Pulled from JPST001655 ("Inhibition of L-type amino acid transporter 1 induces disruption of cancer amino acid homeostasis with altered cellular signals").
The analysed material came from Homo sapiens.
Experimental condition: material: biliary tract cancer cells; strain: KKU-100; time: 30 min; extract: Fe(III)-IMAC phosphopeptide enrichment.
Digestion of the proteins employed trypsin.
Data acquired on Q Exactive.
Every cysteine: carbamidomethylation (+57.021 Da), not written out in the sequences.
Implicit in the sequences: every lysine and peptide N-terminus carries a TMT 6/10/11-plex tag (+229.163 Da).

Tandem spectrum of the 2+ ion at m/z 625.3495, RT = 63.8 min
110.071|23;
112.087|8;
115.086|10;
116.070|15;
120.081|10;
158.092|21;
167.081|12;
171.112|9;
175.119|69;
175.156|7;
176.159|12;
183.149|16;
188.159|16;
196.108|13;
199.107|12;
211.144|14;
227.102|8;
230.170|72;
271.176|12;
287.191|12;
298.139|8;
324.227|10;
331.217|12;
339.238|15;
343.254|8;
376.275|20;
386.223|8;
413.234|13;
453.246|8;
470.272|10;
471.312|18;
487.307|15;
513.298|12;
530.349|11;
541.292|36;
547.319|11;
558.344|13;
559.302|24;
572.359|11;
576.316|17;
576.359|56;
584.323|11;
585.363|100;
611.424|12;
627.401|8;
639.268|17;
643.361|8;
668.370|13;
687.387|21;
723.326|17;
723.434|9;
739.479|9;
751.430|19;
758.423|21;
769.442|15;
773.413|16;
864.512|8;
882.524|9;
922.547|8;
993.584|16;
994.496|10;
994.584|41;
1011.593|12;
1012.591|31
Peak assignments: 112.09: imm(R-NH3), 158.09: y1-NH3, 175.12: y1, 230.17: tag ion, 271.18: y2-NH3, 287.19: b1, 324.23: int. PIL, 413.23: b3-H3PO4, 541.29: b5-H3PO4, 576.36: precursor-H3PO4++, 611.42: y5, 639.27: b5, 739.48: y7, 751.43: b7-H3PO4, 864.51: b8-H3PO4
Call: GGS[Phospho]GAPILLR, probability 0.99
Elemental formula: C49[13C]4H94N14[15N]O17P; Calculated monoisotopic mass: 1248.6794 Da; Error: +4.0 ppm; Share of listed intensity explained: 33%; Backbone bonds with an ion: 4 of 9; Order not fixed by the main ion series: G2-S3, G4-A5, P6-L9